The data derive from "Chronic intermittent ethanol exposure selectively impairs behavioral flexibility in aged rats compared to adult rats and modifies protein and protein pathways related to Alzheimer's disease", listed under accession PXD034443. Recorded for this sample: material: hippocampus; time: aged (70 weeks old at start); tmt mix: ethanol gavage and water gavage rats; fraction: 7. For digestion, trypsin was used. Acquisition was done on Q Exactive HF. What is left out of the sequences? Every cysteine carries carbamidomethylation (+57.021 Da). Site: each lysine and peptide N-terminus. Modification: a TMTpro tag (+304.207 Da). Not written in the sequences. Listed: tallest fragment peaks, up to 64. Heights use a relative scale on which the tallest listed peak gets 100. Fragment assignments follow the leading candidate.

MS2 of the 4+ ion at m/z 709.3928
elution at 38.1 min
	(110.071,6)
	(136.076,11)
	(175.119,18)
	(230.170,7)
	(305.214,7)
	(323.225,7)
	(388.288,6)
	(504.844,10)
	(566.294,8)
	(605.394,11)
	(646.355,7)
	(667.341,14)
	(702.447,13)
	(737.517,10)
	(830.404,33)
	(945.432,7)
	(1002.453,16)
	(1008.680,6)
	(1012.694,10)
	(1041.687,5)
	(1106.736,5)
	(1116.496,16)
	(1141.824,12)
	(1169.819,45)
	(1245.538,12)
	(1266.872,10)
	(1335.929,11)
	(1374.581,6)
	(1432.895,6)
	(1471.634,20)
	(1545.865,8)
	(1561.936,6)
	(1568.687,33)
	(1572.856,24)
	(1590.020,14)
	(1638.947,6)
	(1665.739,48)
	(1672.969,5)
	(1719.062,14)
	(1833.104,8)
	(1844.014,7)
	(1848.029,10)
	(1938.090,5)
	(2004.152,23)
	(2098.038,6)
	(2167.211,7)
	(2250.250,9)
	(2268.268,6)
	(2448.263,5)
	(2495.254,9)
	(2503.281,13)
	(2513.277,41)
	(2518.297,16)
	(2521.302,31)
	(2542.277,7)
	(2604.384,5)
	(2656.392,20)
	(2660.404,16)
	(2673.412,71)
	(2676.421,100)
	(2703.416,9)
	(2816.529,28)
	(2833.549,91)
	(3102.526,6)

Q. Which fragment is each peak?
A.
175.119 → y1 +R
566.294 → y4 +YVE
667.341 → y5 +T
830.404 → y6 +Y
945.432 → y7 +D
1002.453 → y8 +G
1116.496 → y9 +N
1245.538 → y10 +E
1374.581 → y11 +E
1471.634 → y12 +P
1568.687 → y13 +P
1665.739 → y14 +P
2098.038 → y15 +K
737.517 → b1 +K
1169.819 → b2 +K
1266.872 → b3 +P
1590.020 → b6 +PPE
1719.062 → b7 +E
1833.104 → b8 +N
1141.824 → a2
136.076 → imm Y
305.214 → whole tag

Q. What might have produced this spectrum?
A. KKPPPEENGDYTYVER (prob. 99%)

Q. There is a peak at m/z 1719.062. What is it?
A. m/z: 1719.062 | Ion: b7 | Description: the first 7 residues (KKPPPEE), charge 1+

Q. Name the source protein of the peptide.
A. Alpha-ketoglutarate-dependent dioxygenase alkB homolog 3 (Alkbh3, Q5XIC8), residues 219 to 234.

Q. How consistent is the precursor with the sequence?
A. Theoretical m/z 709.3931; mass error -0.4 ppm.